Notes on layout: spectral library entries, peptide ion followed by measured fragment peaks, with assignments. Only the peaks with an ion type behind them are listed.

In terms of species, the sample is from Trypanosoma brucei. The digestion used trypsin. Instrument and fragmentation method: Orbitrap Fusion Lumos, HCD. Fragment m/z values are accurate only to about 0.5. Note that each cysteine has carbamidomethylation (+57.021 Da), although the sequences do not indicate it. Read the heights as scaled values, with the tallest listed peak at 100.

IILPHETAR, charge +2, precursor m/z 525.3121
110.16	7	H immonium
158.11	2	y1-NH3
175.15	10	y1
199.27	73	a2
227.25	51	b2
246.19	2	y2
307.29	58	y5²⁺
312.28	7	a3
340.25	2	b3
347.25	12	y3
355.82	67	y6²⁺
412.24	5	y7²⁺
458.20	2	y4-H2O
476.32	23	y4
477.24	4	y4 iso1
596.37	3	y5-NH3
613.34	20	y5
614.27	7	y5 iso1
692.43	3	y6-H2O
693.39	8	y6-NH3
694.40	3	y6-NH3 iso1
710.41	100	y6
711.39	35	y6 iso1
805.52	2	y7-H2O
806.48	3	y7-NH3
823.51	33	y7
824.44	13	y7 iso1
936.63	6	y8
937.59	3	y8 iso1
Confidence in the match: high, 99%

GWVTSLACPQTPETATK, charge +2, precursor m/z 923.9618
159.08	27	W immonium
216.19	23	a2
226.17	18	b2-H2O
244.14	93	b2
248.22	11	y2
315.24	11	a3
343.17	21	b3
420.32	16	y4
426.28	14	b4-H2O
444.28	15	b4
513.33	13	b5-H2O
628.40	13	y6-H2O
646.41	100	y6
647.39	32	y6 iso1
697.42	10	b7-H2O
747.51	27	y7
748.47	10	y7 iso1
875.53	10	y8
954.55	13	b9-H2O or y9-H2O
972.58	87	y9
973.59	48	y9 iso1
1115.58	11	y10-NH3
1132.65	39	y10
1133.61	25	y10 iso1
1203.65	40	y11
1204.68	26	y11 iso1
1316.72	10	y12
1403.73	15	y13
1404.75	12	y13 iso1
1504.83	15	y14
1505.76	14	y14 iso1
Confidence in the match: high, 99%

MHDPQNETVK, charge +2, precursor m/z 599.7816
129.07	21	y1-H2O
147.09	14	y1
241.15	18	a2
246.17	9	y2
252.07	18	b2-NH3
269.12	75	b2
347.18	7	y3
366.16	10	b3-H2O
384.15	47	b3
385.20	7	b3 iso1
458.29	6	y4-H2O
476.32	6	y4
481.24	6	b4
534.46	61	y9²⁺
581.31	13	a5
590.45	19	y5
815.52	100	y7
816.47	40	y7 iso1
930.54	49	y8
931.51	22	y8 iso1
Confidence in the match: high, 99%